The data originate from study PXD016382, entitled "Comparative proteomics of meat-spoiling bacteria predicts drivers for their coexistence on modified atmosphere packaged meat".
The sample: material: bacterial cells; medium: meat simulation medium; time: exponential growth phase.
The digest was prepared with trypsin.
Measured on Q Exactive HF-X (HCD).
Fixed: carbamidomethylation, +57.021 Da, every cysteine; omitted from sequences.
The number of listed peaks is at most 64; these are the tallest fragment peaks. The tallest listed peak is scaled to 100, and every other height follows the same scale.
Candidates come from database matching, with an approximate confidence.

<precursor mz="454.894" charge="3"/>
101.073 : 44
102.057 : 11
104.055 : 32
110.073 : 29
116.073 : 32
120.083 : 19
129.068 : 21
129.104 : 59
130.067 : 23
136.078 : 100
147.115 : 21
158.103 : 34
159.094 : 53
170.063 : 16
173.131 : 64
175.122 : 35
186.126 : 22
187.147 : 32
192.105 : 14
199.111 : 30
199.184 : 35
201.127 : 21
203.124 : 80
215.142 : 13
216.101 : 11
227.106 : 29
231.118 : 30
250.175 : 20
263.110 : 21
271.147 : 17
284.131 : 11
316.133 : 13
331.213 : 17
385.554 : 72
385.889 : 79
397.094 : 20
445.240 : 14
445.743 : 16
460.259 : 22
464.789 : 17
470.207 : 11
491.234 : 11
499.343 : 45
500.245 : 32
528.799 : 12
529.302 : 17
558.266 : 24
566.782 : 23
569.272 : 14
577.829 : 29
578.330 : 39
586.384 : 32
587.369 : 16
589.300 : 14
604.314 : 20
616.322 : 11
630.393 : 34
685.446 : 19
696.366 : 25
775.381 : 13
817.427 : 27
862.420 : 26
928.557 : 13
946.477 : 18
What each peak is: 175.122 y1 +R | 604.314 y5 | 817.427 y7 +NV | 946.477 y8 +E | 566.782 y9++ +W | 616.322 y10++ +V | 231.118 b2 +MV | 558.266 y9-NH3++ | 203.124 a2 | 102.057 Imm-E | 104.055 Imm-M | 159.094 Imm-W
Sequences that fit:
* MVWENVDDKAR 99%
Modifications: none
Calculated monoisotopic mass: 1361.6398 Da
Explained intensity: 21%
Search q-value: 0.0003
Protein: Teichoic acid ABC transporter ATP-binding protein (CNY62_01045, A0A1D2LZJ6)
Taxon: Brochothrix thermosphacta
Residues whose order the peaks leave open: N5-V6, D7-A10